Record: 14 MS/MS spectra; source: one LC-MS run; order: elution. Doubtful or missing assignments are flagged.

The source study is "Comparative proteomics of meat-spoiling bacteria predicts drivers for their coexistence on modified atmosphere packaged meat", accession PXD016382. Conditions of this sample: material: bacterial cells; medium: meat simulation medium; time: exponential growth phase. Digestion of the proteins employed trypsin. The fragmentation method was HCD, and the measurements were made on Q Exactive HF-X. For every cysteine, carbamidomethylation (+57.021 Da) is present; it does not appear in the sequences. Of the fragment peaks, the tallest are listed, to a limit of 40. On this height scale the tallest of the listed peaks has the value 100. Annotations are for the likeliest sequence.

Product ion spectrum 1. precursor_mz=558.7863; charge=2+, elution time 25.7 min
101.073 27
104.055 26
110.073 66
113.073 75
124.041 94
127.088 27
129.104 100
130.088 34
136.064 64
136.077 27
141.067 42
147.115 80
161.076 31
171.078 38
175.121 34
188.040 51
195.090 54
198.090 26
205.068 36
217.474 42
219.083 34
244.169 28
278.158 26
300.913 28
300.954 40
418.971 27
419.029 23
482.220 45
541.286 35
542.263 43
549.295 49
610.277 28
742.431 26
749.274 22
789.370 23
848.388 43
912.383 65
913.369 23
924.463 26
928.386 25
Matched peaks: -
Top candidate: unknown
Measured neutral mass: 1115.558 Da

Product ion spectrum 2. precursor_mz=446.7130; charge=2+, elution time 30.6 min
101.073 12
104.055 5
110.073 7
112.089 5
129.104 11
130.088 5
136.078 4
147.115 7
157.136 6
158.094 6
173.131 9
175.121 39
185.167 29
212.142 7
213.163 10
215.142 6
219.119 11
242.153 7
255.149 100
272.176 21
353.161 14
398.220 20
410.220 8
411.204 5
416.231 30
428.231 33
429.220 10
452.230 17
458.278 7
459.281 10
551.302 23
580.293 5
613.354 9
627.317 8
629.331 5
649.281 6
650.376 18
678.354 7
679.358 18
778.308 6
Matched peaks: -
Top candidate: unassigned
Measured neutral mass: 891.411 Da

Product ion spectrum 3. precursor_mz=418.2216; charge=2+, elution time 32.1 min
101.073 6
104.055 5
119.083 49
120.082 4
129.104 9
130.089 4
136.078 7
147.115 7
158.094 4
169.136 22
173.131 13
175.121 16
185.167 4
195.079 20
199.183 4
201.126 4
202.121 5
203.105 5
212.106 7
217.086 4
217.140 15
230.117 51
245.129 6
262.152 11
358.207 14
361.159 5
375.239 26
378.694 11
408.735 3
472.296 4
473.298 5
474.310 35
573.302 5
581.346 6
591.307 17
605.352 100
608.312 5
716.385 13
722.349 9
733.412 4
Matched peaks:
| m/z | ion |
|---|---|
| 147.115 | y1 +K |
| 591.307 | y5 |
| 722.349 | y6 +M |
| 245.129 | b2 +LM |
| 130.089 | y1-17 |
| 217.140 | a2 |
| 104.055 | immonium M |
Top candidate: LMSEIDK (long shot)
Measured neutral mass: 834.429 Da

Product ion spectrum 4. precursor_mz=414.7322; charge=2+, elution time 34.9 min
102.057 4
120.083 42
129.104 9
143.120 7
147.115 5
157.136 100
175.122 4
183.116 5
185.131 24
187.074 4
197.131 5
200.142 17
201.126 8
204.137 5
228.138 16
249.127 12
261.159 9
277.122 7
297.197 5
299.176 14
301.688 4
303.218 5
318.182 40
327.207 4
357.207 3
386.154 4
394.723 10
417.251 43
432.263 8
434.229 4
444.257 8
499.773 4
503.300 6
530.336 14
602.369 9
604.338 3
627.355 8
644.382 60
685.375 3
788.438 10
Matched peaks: -
Top candidate: no reliable match
Measured neutral mass: 827.450 Da

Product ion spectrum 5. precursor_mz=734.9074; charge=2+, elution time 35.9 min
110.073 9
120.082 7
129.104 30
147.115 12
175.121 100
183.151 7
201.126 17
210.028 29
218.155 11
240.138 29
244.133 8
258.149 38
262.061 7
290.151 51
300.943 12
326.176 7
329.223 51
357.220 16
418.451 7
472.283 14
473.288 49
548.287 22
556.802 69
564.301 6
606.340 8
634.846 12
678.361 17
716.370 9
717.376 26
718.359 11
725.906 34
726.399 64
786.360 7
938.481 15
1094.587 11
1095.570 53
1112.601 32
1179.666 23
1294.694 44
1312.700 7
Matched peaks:
| m/z | ion |
|---|---|
| 175.121 | y1 +R |
| 290.151 | y2 +D |
| 1112.601 | y9 |
| 556.802 | y9^2+ |
| 606.340 | y10^2+ +V |
| 634.846 | y11^2+ +G |
| 678.361 | y12^2+ +S |
| 201.126 | b2 +IS |
| 258.149 | b3 +G |
| 357.220 | b4 +V |
| 1179.666 | b11 |
| 1294.694 | b12 +D |
| 786.360 | y6-17 |
| 1094.587 | y9-18 |
| 1095.570 | y9-17 |
| 548.287 | y9-17^2+ |
| 240.138 | b3-18 |
| 329.223 | a4 |
| 725.906 | precursor-18^2+ |
| 726.399 | precursor-17^2+ |
| 244.133 | int. SGV |
Top candidate: ISGVPIVNNREDR (very likely)
Modified residues: none; Mass error: +14.2 ppm; Cleavages seen: 6 of 12; Protein match: Inosine-5'-monophosphate dehydrogenase (guaB, A0A1D2KFH5); Protein positions: 120-132; Measured neutral mass: 1467.800 Da; Order taken from the database: P5-E11

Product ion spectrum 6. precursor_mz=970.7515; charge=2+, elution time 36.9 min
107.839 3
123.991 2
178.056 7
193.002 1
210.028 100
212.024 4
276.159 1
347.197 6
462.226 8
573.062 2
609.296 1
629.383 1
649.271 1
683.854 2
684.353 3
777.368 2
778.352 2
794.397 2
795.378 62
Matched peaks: -
Top candidate: unassigned
Measured neutral mass: 1939.488 Da

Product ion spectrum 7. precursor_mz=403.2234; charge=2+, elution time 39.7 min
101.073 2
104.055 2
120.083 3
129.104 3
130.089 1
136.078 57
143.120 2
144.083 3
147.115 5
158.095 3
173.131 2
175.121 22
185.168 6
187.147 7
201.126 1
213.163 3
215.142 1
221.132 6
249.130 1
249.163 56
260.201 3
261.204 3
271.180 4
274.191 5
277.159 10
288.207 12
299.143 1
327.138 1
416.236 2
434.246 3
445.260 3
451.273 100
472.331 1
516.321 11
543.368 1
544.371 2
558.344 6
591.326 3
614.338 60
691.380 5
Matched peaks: -
Top candidate: no peptide assigned
Measured neutral mass: 804.432 Da

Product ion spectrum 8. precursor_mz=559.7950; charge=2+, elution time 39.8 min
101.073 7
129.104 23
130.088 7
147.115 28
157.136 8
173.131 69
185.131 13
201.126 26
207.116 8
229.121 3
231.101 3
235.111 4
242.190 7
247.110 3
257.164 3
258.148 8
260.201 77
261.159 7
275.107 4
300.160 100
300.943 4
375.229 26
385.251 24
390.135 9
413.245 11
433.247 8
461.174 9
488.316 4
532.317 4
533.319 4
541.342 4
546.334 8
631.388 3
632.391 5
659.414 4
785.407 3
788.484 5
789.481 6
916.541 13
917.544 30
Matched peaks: -
Top candidate: no confident match
Measured neutral mass: 1117.575 Da

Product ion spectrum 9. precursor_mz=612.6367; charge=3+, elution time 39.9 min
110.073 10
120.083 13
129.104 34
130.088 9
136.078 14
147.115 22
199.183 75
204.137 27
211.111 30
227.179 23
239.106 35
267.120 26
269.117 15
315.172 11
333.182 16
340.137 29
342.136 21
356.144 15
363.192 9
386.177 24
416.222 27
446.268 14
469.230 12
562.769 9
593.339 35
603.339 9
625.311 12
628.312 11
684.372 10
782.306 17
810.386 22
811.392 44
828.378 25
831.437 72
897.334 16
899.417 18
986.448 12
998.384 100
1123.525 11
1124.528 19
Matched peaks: -
Top candidate: none found
Measured neutral mass: 1834.888 Da

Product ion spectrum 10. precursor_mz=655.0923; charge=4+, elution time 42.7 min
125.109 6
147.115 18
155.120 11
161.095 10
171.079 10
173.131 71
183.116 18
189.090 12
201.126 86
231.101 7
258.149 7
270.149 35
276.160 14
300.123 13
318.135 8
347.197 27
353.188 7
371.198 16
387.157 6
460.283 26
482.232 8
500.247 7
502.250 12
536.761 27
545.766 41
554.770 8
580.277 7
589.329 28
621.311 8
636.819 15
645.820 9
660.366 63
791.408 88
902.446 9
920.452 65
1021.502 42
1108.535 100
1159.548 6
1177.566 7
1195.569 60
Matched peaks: -
Top candidate: not identified
Measured neutral mass: 2616.340 Da

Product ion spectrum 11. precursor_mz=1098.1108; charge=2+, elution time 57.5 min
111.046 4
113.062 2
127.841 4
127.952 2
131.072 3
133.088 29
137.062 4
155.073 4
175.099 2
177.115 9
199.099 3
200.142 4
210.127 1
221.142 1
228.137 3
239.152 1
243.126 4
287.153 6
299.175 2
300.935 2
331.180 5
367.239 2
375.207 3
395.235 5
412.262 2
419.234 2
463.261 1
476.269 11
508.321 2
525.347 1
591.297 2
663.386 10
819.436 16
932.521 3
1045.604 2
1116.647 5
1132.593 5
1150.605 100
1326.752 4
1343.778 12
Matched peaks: -
Top candidate: not identified
Measured neutral mass: 2194.207 Da

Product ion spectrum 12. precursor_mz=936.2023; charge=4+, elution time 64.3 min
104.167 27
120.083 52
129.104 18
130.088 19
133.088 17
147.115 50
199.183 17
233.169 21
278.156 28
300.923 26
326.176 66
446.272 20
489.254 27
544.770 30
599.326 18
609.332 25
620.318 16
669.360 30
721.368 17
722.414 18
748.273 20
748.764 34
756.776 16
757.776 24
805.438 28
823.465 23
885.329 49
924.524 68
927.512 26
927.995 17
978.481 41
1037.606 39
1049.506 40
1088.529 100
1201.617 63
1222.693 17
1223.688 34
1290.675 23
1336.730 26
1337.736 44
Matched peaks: -
Top candidate: no reliable match
Measured neutral mass: 3740.780 Da

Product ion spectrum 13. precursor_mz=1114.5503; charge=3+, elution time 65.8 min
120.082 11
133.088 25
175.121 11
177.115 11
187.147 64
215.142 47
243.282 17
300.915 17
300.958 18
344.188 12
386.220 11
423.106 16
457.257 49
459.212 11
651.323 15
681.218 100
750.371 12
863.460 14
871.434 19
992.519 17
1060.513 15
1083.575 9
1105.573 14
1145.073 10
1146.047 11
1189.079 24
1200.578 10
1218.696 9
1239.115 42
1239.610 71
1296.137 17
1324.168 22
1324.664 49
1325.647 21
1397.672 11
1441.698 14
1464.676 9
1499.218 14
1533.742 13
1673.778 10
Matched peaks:
| m/z | ion |
|---|---|
| 175.121 | y1 +R |
| 386.220 | y3 +PN |
| 457.257 | y4 +A |
| 1200.578 | y11 |
| 651.323 | y12^2+ +T |
| 215.142 | b2 +TL |
| 187.147 | a2 |
| 120.082 | immonium F |
Top candidate: TLDDSFGITSGLM[Oxidation]TTIHAYTGDQNTLDAPNR (toss-up)
Measured neutral mass: 3340.629 Da

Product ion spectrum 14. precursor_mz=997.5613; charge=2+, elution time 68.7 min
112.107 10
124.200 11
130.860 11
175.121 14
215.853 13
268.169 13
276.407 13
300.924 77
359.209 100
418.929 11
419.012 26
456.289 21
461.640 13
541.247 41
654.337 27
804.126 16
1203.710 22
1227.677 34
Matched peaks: -
Top candidate: no peptide assigned
Measured neutral mass: 1993.108 Da